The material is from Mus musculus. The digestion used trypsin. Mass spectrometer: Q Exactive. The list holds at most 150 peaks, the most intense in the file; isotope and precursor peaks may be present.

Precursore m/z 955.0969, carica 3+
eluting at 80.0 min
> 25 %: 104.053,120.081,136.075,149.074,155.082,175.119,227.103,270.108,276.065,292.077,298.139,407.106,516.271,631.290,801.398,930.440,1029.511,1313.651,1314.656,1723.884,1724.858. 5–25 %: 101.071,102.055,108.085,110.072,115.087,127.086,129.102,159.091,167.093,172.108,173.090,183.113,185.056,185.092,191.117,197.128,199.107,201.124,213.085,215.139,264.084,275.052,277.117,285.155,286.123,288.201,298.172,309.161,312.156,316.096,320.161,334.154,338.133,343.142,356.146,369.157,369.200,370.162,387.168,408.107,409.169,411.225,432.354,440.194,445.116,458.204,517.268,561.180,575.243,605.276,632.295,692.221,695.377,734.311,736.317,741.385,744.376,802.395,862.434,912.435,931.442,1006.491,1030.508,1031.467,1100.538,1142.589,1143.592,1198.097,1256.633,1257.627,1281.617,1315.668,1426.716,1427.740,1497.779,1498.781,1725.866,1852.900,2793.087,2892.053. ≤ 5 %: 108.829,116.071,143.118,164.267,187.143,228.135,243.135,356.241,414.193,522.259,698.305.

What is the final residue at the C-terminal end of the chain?
Arginine, symbol R.

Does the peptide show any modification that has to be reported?
Yes, the peptide carries carbamidomethylation on C2 and carbamidomethylation on H24.

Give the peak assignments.
m/z 104.053: M immonium
m/z 516.271: y3
m/z 120.081: F immonium
m/z 801.398: y6
m/z 930.440: y7
m/z 276.065: internal-C(cam)D
m/z 1313.651: y11
m/z 298.139: internal-PEA
m/z 155.082: internal-PG
m/z 227.103: internal-EP
m/z 1314.656: y11 iso1
m/z 1723.884: y15
m/z 1029.511: y8
m/z 407.106: b3
m/z 175.119: y1
m/z 292.077: b2
m/z 631.290: y4
m/z 270.108: internal-DPG
m/z 286.123: internal-PGM
m/z 102.055: E immonium
m/z 199.107: internal-EP-CO
m/z 1426.716: y12
m/z 1030.508: y8 iso1
m/z 931.442: y7 iso1
m/z 1256.633: y10
m/z 802.395: y6 iso1
m/z 1497.779: y13
m/z 285.155: internal-LGN
m/z 387.168: internal-PGMT
m/z 1315.668: y11 iso2
m/z 369.200: y2
m/z 411.225: internal-PEAL
m/z 320.161: internal-TAF
m/z 127.086: internal-PG-CO
m/z 338.133: internal-EPE-H2O
m/z 1498.781: y13 iso1
m/z 862.434: y15++
m/z 561.180: b5
m/z 458.204: internal-PGMTA
m/z 1142.589: y9
m/z 264.084: a2
m/z 213.085: internal-DP
m/z 110.072: H immonium
m/z 1143.592: y9 iso1
m/z 605.276: internal-PGMTAF
m/z 744.376: y5
m/z 277.117: internal-FE
m/z 356.146: internal-EPE
m/z 173.090: internal-TA
m/z 912.435: y7-H2O
m/z 185.092: internal-DP-CO
m/z 1852.900: y16
m/z 632.295: y4 iso1
m/z 1257.627: y10 iso1
m/z 692.221: b6
m/z 408.107: b3 iso1
m/z 228.135: internal-NL

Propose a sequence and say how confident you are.
MC(cam)DPGMTAFEPEALGNLVEGLDFH(cam)R (90%)

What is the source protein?
Calcium/calmodulin-dependent protein kinase type II subunit alpha (Camk2a, P11798), residues 372 to 396.

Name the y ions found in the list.
y1, y2, y3, y4, y5, y6, y7, y8, y9, y10, y11, y12, y13, y15 and y16.

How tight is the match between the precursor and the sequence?
The m/z should be 955.0998 in theory, so the error is -3.0 ppm.